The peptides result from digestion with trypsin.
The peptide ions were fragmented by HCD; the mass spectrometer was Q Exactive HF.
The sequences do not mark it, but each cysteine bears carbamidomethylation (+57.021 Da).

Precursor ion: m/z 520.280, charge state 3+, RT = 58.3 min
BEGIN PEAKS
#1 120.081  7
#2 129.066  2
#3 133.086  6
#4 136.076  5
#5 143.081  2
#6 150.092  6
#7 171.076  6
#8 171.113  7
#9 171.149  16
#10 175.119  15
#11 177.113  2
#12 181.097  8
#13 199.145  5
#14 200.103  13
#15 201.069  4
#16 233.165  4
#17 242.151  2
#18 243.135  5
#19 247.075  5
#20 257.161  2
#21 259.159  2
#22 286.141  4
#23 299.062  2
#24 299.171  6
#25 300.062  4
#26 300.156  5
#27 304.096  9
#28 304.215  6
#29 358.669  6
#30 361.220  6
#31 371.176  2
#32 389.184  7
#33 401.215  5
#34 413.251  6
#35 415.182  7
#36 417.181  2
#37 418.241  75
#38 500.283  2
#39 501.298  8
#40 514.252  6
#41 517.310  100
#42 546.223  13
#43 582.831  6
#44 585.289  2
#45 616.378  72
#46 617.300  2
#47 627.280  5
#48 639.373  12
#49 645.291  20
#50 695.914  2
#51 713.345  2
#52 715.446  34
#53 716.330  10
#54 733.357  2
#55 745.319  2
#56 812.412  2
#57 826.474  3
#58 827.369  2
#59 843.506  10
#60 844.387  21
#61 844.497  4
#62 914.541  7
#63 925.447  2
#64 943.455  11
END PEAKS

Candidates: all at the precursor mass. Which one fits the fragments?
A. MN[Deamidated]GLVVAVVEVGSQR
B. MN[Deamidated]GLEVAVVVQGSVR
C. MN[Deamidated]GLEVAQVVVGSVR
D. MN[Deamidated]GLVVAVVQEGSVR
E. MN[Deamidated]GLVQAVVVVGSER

MN[Deamidated]GLEVAQVVVGSVR (C). Matches among the b and y ions: 4 for A, 11 for B, 17 for C, 6 for D and 5 for E.

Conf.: 0.95
Assigned peaks: y1 +R (175.119), y3 +SV (361.220), y4 +G (418.241), y5 +V (517.310), y5++ (259.159), y6 +V (616.378), y7 +V (715.446), y8 +Q (843.506), y9 +A (914.541), b2 +MN[Deamidated] (247.075), b3 +G (304.096), b4 +L (417.181), b5 +E (546.223), b6 +V (645.291), b7 +A (716.330), b8 +Q (844.387), b9 +V (943.455), y2-NH3 (257.161), y4-NH3 (401.215), y5-NH3 (500.283), y8-NH3 (826.474), y8-H2O++ (413.251), b6-H2O (627.280), b8-NH3 (827.369), b9-H2O (925.447), a4 (389.184), a6 (617.300), int GL (171.113), int VV-CO (171.149), int VV (199.145), int AQ (200.103), int LE (243.135), int N[Deamidated]GL (286.141), int VAQ (299.171), int GLE (300.156), int N[Deamidated]GLE (415.182)